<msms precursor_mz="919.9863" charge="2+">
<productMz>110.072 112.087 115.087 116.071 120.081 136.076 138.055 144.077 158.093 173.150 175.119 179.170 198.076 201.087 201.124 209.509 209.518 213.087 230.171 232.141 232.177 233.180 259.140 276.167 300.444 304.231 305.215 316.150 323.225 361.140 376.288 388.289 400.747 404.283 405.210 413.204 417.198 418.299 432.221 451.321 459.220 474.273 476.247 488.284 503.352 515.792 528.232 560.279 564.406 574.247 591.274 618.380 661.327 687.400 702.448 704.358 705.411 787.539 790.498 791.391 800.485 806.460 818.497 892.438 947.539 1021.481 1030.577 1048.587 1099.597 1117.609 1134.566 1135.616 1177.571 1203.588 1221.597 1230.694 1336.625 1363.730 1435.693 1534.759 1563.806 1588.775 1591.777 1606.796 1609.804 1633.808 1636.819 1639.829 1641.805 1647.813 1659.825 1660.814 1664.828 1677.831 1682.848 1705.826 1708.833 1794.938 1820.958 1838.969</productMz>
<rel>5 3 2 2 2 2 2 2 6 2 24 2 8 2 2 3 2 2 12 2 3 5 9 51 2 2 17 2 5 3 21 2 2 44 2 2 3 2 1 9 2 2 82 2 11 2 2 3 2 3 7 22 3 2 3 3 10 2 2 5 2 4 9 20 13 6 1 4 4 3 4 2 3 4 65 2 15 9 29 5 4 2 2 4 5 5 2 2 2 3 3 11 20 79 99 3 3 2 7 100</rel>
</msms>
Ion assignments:
y1 +R: 175.119
y2 +T: 276.167
y3 +E: 405.210
y4 +A: 476.247
y5 +D: 591.274
y6 +L: 704.358
y7 +S: 791.391
y8 +T: 892.438
y9 +Q[+0.9840]: 1021.481
y10 +L: 1134.566
y11 +S: 1221.597
y12 +D: 1336.625
y13 +V: 1435.693
b1 +[+304.2071]-V: 404.283
b2 +V: 503.352
b3 +D: 618.380
b4 +S: 705.411
b5 +L: 818.497
b6 +Q[+0.9840]: 947.539
b7 +T: 1048.587
b8 +S: 1135.616
b10 +LD: 1363.730
b12 +AE: 1563.806
y1-NH3: 158.093
y2-NH3: 259.140
y4-NH3: 459.220
y5-NH3: 574.247
y11-H2O: 1203.588
b4-H2O: 687.400
b5-H2O: 800.485
b7-H2O: 1030.577
b8-H2O: 1117.609
b9-H2O: 1230.694
a1: 376.288
a5: 790.498
precursor: 1838.969
AE internal: 201.087
SL internal: 201.124
DSL internal: 316.150
TSLD internal: 417.198
R-NH3 immonium: 112.087
tag ion: 305.215
Candidates:
* [+304.2071]-VVDSLQ[+0.9840]TSLDAETR, probability 0.99
Formula: C71[13C]7H132N18[15N]2O30; Calculated monoisotopic mass: 1837.9594 Da; Bond coverage: 13 of 13; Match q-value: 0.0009; Measured neutral mass: 1837.958 Da; Residues the ladder does not order: none

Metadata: In terms of species, the sample is from Homo sapiens. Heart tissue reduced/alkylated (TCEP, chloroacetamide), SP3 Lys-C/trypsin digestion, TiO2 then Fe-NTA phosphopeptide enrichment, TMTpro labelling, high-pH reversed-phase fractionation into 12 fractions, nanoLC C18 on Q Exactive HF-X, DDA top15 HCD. The digest was prepared with trypsin. Spectrometer: Q Exactive HF-X. Fragments with a clear isotope pattern were recalculated as singly charged ions.